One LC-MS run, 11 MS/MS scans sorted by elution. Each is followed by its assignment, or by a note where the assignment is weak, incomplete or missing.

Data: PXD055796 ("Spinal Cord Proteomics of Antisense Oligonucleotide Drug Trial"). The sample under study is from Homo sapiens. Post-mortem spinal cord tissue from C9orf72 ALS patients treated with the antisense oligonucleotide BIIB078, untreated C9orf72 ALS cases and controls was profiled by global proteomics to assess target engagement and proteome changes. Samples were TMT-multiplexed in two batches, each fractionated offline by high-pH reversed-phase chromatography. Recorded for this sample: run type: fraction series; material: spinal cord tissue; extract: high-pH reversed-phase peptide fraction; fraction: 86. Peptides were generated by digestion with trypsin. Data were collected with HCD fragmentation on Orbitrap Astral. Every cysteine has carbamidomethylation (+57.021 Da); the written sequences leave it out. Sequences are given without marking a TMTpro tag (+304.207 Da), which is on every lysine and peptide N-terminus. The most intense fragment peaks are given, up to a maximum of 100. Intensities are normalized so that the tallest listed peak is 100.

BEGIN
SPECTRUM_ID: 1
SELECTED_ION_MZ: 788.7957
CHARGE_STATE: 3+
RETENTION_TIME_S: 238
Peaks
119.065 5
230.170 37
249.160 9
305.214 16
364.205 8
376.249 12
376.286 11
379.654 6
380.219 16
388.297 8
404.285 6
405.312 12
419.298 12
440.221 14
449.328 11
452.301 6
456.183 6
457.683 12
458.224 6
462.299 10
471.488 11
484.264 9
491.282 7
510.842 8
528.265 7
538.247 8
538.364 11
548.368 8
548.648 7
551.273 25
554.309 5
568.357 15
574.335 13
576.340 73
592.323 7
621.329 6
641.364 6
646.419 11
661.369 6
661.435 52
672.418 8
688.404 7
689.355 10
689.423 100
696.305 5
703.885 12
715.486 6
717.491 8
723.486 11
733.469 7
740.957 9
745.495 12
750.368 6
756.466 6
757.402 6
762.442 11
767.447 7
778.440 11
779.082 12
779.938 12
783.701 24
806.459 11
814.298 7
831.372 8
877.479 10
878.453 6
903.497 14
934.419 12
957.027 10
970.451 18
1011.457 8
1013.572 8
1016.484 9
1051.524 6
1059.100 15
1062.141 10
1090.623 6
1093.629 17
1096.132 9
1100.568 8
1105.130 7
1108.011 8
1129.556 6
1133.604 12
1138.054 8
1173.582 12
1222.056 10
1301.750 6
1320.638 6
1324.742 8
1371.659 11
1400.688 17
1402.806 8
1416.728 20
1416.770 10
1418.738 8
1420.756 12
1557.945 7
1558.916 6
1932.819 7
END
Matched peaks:
y3 2+ 510.842
y4 2+ 568.357
y8 1557.945
b1 376.249
b2 491.282
b3 592.323
b5 806.459
b6 903.497
b12 2+ 957.027
cleaved tag 305.214
Leading candidate: ADTLTPPEVDHKK as its M+1 isotope (70%)
Neutral mass: 2363.365 Da (M+1 peak)

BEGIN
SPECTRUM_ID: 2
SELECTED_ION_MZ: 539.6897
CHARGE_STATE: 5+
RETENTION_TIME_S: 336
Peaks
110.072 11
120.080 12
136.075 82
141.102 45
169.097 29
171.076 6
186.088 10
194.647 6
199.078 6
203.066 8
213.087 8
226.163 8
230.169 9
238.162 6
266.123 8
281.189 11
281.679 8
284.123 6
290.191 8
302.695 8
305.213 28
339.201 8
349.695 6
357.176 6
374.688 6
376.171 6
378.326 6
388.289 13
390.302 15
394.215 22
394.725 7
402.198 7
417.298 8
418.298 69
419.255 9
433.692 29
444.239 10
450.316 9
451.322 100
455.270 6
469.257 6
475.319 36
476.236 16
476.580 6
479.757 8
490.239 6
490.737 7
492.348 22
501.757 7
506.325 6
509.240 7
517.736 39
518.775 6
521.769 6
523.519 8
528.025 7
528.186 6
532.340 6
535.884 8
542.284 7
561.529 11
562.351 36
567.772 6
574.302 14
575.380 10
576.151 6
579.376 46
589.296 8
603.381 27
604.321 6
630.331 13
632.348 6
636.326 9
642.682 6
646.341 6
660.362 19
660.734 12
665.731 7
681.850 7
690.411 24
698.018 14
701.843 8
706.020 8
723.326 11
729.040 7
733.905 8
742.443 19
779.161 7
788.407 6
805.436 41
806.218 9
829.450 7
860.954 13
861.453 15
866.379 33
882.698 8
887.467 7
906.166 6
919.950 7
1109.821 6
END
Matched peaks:
y1 451.322
y1 2+ 226.163
y2 579.376
y2 2+ 290.191
y3 742.443
y11 2+ 860.954
y11 3+ 574.302
y13 3+ 630.331
b1 418.298
b2 475.319
b3 603.381
b4 690.411
b5 805.436
b14 2+ 919.950
y2-NH3 562.351
y2-NH3 2+ 281.679
y12-H2O 2+ 887.467
b5-NH3 788.407
a1 390.302
a3 575.380
prec-H2O 5+ 535.884
PA-CO internal 141.102
PA internal 169.097
GQ internal 186.088
SD internal 203.066
DP internal 213.087
QH internal 266.123
DPA internal 284.123
PLQ internal 339.201
HQM[Oxidation]D internal 528.186
PLQHQ internal 604.321
imm(H) 110.072
imm(Y) 136.075
cleaved tag 305.213
y11 2+ iso1 861.453
Leading candidate: LGQSDPAPLQHQM[Oxidation]DIYQK as its M+1 isotope (80%) / LGQSDPAP[Oxidation]LQHQMDIYQK as its M+1 isotope (15%)
Neutral mass: 2693.412 Da (M+1 peak)

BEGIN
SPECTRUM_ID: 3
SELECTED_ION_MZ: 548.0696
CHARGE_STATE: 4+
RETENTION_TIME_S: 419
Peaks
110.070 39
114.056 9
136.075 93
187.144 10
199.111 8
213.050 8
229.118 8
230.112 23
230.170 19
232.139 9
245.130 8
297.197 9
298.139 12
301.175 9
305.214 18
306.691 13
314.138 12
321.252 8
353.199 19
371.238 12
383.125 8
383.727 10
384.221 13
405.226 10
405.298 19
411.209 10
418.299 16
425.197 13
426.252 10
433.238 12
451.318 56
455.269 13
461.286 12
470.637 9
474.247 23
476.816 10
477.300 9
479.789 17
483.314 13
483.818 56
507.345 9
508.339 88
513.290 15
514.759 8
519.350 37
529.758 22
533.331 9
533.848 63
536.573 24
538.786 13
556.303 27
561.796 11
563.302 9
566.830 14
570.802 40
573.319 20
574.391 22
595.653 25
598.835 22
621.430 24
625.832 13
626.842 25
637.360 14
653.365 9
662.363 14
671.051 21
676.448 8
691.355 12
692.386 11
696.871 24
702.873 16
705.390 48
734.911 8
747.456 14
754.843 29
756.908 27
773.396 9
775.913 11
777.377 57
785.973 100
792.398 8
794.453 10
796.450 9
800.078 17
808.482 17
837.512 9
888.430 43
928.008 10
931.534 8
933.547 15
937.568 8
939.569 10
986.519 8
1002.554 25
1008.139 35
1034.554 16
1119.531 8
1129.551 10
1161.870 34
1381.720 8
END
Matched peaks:
y1 451.318
y2 508.339
y3 621.430
b2 563.302
b3 691.355
b4 792.398
b8 2+ 626.842
b9 2+ 662.363
b7-NH3 2+ 561.796
b9-H2O 2+ 653.365
b10-H2O 2+ 696.871
imm(H) 110.070
cleaved tag 305.214
Leading candidate: EEQTPLHIASRLGK as its M+2 isotope (90%)
Neutral mass: 2188.249 Da (M+2 peak); Stretches of unproven order: E1-E2, P5-I8, S10-R11

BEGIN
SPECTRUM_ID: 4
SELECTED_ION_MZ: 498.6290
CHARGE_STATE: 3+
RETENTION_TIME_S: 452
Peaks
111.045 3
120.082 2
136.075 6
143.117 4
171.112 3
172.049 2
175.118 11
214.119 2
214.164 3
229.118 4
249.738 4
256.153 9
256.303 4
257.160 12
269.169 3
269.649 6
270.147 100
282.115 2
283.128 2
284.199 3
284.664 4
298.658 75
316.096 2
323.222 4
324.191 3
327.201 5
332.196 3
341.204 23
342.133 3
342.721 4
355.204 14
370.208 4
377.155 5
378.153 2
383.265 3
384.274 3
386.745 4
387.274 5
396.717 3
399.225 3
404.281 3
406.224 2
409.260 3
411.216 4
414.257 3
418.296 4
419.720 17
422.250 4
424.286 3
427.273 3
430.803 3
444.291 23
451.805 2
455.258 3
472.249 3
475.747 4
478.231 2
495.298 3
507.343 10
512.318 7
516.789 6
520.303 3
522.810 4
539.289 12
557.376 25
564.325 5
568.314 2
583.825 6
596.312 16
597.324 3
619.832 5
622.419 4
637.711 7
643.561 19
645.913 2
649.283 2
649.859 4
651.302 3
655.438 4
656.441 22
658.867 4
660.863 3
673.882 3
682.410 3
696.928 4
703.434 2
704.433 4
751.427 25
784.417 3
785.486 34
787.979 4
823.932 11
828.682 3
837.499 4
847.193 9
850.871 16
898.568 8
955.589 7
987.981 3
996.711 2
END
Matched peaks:
y1 175.118
y3 387.274
y4 444.291
y5 557.376
y6 656.441
y7 785.486
y8 898.568
y9 955.589
b2 539.289
b2 2+ 270.147
b3 596.312
b3 2+ 298.658
b4 2+ 355.204
b5 2+ 419.720
y2-NH3 257.160
b7-H2O 2+ 516.789
a3 568.314
GL-CO internal 143.117
GL internal 171.112
EV internal 229.118
VLGL internal 383.265
GLEV internal 399.225
Leading candidate: D[Dehydrated]HGLEVLGLVR (90%)
Neutral mass: 1492.865 Da; Stretches of unproven order: D1-H2, L9-V10

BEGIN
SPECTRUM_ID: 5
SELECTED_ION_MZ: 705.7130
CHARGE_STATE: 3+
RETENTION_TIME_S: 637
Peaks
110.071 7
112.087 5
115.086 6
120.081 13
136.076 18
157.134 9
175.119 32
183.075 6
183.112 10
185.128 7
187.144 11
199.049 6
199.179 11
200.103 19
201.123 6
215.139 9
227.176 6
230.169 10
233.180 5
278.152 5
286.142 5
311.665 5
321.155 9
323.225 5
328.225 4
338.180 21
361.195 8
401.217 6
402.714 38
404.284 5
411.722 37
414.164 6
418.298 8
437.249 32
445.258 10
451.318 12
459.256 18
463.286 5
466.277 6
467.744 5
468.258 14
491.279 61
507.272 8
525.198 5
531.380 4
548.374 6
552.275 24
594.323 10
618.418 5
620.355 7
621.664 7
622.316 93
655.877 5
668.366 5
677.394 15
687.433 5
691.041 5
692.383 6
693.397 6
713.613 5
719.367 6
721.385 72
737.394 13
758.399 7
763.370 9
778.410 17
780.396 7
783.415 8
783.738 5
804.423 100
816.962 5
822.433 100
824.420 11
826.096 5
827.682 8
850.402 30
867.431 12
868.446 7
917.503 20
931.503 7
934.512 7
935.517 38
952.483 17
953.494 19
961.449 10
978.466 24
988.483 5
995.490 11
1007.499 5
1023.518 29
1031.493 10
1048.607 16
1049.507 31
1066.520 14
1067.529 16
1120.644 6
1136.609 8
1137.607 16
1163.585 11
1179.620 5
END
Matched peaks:
y1 175.119
y2 338.180
y3 437.249
y4 552.275
y8 995.490
y9 1066.520
y10 1179.620
b2 491.279
b3 622.316
b4 721.385
b5 822.433
b6 935.517
b7 1048.607
y2-NH3 321.155
y8-NH3 978.466
y9-NH3 1049.507
y15-NH3 2+ 868.446
b5-H2O 804.423
b6-H2O 917.503
b11-H2O 2+ 737.394
a2 463.286
a3 594.323
LA-CO internal 157.134
VT-H2O internal 183.112
LA internal 185.128
TI-CO internal 187.144
IL-CO internal 199.179
VT internal 201.123
TI internal 215.139
IL internal 227.176
TIL internal 328.225
imm(R-NH3) 112.087
imm(Y) 136.076
y9 iso1 1067.529
Leading candidate: GEMVTILAQ[Deamidated]SRADVYR as its M+1 isotope (90%)
Neutral mass: 2114.117 Da (M+1 peak); Stretches of unproven order: G1-E2, Q9-A12

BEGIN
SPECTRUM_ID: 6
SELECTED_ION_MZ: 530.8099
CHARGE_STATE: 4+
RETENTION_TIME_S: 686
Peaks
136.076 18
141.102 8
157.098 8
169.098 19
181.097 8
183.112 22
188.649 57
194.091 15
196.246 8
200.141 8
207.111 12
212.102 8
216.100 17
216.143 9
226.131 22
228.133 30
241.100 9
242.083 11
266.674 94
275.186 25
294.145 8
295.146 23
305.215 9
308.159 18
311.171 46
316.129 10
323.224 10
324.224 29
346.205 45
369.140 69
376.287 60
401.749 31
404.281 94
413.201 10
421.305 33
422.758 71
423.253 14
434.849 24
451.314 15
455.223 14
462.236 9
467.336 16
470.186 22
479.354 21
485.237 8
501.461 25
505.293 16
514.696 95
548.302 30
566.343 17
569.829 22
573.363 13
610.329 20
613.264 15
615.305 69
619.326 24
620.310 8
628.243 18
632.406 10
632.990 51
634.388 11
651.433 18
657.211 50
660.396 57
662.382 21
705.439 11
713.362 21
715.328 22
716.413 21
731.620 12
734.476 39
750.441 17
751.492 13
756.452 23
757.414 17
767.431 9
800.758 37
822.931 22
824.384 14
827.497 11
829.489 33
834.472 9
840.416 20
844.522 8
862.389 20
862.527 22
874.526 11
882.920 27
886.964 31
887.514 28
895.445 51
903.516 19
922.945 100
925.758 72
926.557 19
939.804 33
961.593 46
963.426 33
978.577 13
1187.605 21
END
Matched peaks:
y1 451.314
y3 2+ 324.224
y4 734.476
y5 862.527
y6 961.593
b1 404.281
b3 660.396
y5-H2O 844.522
y5-H2O 2+ 422.758
y5-NH3 2+ 423.253
b4-NH3 756.452
a1 376.287
a3 632.406
cleaved tag 305.215
Leading candidate: VQQLEEQVQSLT[Dehydrated]K (70%) / VQQLEEQVQS[Dehydrated]LTK (20%)
Neutral mass: 2119.210 Da

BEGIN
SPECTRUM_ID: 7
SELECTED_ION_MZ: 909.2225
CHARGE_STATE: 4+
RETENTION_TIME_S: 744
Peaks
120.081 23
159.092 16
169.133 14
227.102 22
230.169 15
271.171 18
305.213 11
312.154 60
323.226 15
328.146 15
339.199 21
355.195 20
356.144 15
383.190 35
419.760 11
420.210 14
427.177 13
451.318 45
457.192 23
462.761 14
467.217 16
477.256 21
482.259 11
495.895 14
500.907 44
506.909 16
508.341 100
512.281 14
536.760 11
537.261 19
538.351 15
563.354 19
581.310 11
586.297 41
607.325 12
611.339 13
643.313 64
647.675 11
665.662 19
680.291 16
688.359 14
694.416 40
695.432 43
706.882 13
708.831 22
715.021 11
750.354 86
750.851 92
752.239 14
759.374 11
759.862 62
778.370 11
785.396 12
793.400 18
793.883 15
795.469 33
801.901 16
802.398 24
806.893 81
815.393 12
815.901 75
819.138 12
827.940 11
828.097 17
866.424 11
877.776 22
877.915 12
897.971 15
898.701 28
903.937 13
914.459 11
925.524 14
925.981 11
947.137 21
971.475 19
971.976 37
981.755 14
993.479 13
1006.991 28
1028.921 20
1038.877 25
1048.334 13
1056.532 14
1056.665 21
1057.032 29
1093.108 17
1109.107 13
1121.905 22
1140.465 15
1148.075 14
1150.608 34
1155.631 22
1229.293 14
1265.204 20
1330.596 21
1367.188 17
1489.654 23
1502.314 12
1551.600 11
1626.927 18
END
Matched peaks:
y1 451.318
y2 508.341
y3 694.416
y4 795.469
y5 2+ 462.761
y7 1150.608
b7 2+ 536.760
b8 2+ 586.297
b9 2+ 643.313
b10 2+ 708.831
b11 2+ 759.374
b12 2+ 815.901
b15 2+ 971.475
b16 2+ 1006.991
b17 2+ 1056.532
b21 3+ 828.097
y3-NH3 2+ 339.199
b11-H2O 2+ 750.354
b11-NH3 2+ 750.851
b12-H2O 2+ 806.893
b19-NH3 2+ 1148.075
PVD internal 312.154
SVAP internal 355.195
PEE internal 356.144
PVDA internal 383.190
PEET internal 457.192
PVDAV internal 482.259
HHYV internal 537.261
imm(W) 159.092
cleaved tag 305.213
b15 2+ iso1 971.976
b17 2+ iso1 1057.032
Leading candidate: ESGGHHYVNMTLPVDAVISVAPEETWGK as its M+2 isotope (99%)
Neutral mass: 3632.861 Da (M+2 peak); Stretches of unproven order: E1-Y7, P13-D15, I18-A21, P22-E23

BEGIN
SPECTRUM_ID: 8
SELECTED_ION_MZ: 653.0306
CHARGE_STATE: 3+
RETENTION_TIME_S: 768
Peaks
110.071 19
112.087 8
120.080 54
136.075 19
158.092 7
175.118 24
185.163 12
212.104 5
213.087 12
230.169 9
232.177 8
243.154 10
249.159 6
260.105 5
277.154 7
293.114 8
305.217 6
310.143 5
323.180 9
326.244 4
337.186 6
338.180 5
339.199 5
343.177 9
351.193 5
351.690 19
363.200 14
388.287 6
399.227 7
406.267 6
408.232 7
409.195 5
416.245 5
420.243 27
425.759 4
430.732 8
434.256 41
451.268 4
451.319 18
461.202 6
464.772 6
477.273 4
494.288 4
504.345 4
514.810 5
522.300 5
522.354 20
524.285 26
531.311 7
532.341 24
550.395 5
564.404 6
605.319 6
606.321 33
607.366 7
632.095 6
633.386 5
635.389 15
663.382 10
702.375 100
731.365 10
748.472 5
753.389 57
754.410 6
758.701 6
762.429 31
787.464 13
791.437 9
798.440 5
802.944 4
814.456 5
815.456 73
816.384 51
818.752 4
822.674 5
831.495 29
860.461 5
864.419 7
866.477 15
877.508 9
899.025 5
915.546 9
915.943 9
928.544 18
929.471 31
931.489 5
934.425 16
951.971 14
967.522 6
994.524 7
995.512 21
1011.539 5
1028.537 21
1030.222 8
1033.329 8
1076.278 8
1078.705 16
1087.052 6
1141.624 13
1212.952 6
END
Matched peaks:
y1 175.118
y2 338.180
y4 524.285
y6 816.384
y7 929.471
y8 1028.537
y9 1141.624
b1 434.256
b2 531.311
b4 702.375
b5 815.456
b6 928.544
y1-NH3 158.092
b5-NH3 798.440
a1 406.267
a5 787.464
LIV internal 326.244
imm(R-NH3) 112.087
imm(Y) 136.075
cleaved tag 305.217
Leading candidate: EPNGLIVLYEVSYR as its M+1 isotope (99%)
Neutral mass: 1956.070 Da (M+1 peak); Stretches of unproven order: N3-G4, Y9-E10, V11-S12

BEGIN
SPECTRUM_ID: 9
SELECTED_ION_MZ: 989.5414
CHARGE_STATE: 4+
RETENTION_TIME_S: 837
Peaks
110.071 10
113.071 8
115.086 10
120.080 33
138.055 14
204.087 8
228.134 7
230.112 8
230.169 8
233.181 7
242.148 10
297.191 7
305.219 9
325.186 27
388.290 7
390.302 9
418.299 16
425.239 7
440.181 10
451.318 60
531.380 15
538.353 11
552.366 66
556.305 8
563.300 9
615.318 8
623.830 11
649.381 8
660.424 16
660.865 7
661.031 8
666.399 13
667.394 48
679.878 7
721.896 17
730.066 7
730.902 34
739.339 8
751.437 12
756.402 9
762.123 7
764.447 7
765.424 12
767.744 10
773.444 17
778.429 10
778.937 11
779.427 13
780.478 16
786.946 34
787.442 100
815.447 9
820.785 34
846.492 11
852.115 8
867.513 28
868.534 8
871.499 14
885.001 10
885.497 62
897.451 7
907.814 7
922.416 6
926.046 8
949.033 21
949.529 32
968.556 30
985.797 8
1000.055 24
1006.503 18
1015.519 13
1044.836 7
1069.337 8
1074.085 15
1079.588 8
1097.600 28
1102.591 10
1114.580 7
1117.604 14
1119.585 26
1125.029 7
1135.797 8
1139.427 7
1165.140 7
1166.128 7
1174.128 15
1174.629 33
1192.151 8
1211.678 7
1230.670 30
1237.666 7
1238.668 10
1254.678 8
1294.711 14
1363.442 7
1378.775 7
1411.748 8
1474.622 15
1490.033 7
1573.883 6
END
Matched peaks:
y1 451.318
y2 552.366
y3 667.394
y4 780.478
y5 867.513
y6 968.556
y7 1097.600
b1 418.299
b2 531.380
b3 660.424
b5 846.492
b8 2+ 623.830
b10 2+ 730.902
b11 1573.883
b11 2+ 787.442
b13 2+ 885.497
b14 2+ 949.529
b15 2+ 1000.055
b18 2+ 1174.128
b19 2+ 1230.670
b20 2+ 1294.711
y3-H2O 649.381
y7-H2O 1079.588
b8-NH3 2+ 615.318
b10-H2O 2+ 721.896
b11-H2O 2+ 778.429
b11-NH3 2+ 778.937
a1 390.302
VQ internal 228.134
QT internal 230.112
LQ internal 242.148
PVQ internal 325.186
imm(F) 120.080
b18 2+ iso1 1174.629
Leading candidate: LLEGEEN[Deamidated]RITIPVQTFSNLQIRETSLDTK as its M+1 isotope (90%)
Neutral mass: 3954.136 Da (M+1 peak); Stretches of unproven order: G4-E5, E6-R8, I9-T10, P12-V13, F16-N18, I21-R22

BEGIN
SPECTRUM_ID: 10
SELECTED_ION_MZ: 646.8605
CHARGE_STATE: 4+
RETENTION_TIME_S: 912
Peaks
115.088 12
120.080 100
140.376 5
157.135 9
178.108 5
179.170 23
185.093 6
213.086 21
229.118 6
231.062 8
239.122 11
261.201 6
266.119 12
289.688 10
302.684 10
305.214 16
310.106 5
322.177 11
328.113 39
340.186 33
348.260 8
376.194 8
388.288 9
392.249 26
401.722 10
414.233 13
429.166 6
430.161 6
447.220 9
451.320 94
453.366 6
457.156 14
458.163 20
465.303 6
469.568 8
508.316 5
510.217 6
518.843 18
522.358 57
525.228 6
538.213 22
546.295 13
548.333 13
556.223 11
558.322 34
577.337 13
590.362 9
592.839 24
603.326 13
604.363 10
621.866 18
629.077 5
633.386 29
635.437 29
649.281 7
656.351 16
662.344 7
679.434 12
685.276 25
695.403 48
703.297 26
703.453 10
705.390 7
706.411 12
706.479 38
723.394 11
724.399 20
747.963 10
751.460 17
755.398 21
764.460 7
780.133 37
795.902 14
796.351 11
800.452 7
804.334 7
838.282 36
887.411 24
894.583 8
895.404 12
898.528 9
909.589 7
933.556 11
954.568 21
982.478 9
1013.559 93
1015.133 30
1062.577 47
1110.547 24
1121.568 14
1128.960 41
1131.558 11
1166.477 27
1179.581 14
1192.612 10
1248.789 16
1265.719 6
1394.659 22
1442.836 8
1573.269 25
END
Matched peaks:
y1 451.320
y2 522.358
y3 635.437
y4 706.479
b1 392.249
b4 723.394
b7 1062.577
b3-H2O 558.322
b4-H2O 705.390
a3 548.333
a4 695.403
PLE-H2O internal 322.177
PDD internal 328.113
PLE internal 340.186
EPDD internal 457.156
PDDEV internal 556.223
PDDEVF internal 703.297
imm(F) 120.080
cleaved tag 305.214
b4 iso1 724.399
Leading candidate: SPSFPLEPDDEVFLAIAK as its M+1 isotope (90%)
Neutral mass: 2583.413 Da (M+1 peak); Stretches of unproven order: P2-F4, P5-E7, P8-L14

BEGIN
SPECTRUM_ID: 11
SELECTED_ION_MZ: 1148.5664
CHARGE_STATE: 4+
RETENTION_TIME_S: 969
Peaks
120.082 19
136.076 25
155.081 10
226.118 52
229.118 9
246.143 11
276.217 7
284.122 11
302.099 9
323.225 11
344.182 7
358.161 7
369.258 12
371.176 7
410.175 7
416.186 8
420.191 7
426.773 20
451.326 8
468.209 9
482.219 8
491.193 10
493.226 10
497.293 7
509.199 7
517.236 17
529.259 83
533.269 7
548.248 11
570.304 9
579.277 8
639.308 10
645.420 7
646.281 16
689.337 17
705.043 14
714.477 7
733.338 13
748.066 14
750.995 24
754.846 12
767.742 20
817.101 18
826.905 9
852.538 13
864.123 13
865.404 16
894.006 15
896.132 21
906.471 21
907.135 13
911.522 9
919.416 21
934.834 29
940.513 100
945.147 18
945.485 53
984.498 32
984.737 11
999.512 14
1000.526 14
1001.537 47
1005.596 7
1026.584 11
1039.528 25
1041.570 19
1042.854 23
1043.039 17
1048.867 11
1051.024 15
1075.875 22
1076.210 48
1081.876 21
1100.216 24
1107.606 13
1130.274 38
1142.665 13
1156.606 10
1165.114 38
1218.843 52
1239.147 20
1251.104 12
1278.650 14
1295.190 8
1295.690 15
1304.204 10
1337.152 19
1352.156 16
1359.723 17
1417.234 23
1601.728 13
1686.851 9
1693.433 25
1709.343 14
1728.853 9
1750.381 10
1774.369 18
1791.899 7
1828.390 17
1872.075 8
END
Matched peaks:
y2 246.143
y5 529.259
b1 2+ 369.258
b2 852.538
b2 2+ 426.773
b13 3+ 748.066
b14 2+ 1165.114
b16 2+ 1295.190
b17 2+ 1359.723
b18 2+ 1417.234
b18 3+ 945.147
b19 3+ 999.512
y2-NH3 229.118
y3-NH3 358.161
y6-H2O 639.308
b14-NH3 2+ 1156.606
imm(F) 120.082
imm(Y) 136.076
b18 3+ iso1 945.485
b16 2+ iso1 1295.690
Leading candidate: KDPEERPTFEYLQSFLEDYFTATEPQYQPGENL as its M+1 isotope (90%)
Neutral mass: 4590.236 Da (M+1 peak); Stretches of unproven order: P3-Q13, F15-L16, F20-Q28, P29-E31, N32-L33